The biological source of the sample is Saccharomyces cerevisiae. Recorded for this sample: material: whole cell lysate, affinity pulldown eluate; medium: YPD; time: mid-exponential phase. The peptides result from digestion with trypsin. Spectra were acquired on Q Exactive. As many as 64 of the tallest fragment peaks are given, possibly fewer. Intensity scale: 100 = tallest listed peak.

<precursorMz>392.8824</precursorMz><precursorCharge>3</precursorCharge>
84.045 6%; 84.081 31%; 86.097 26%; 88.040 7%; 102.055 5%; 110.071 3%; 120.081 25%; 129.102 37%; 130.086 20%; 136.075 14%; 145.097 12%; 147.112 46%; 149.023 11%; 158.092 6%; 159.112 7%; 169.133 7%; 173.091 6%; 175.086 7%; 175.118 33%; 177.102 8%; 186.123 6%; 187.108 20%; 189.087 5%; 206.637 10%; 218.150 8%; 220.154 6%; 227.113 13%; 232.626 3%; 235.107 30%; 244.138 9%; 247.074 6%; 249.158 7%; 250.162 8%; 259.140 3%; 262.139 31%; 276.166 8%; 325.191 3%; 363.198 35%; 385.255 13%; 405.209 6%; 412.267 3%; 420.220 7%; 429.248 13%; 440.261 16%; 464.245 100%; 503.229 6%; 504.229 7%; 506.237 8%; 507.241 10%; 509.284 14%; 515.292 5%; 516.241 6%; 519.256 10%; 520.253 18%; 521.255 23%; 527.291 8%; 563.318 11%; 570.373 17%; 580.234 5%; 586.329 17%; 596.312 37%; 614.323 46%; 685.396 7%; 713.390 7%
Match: SRPVSSVTSTR
Est. probability: 0.99
Modified residues: none
Formula: C47H85N17O18
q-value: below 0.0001
Taxon: Saccharomyces cerevisiae
Peak identities: y1+ (175.118), y2+ (276.166), y3+ (363.198), y4+ (464.245), y4++ (232.626), y5+ (563.318), b2+ (244.138), b4+ (440.261), b5+ (527.291), b6+ (614.323), b7+ (713.390), y1-NH3+ (158.092), y2-NH3+ (259.140), b2-NH3+ (227.113), b5-H2O+ (509.284), b6-H2O+ (596.312), a4+ (412.267), a6+ (586.329), a7+ (685.396)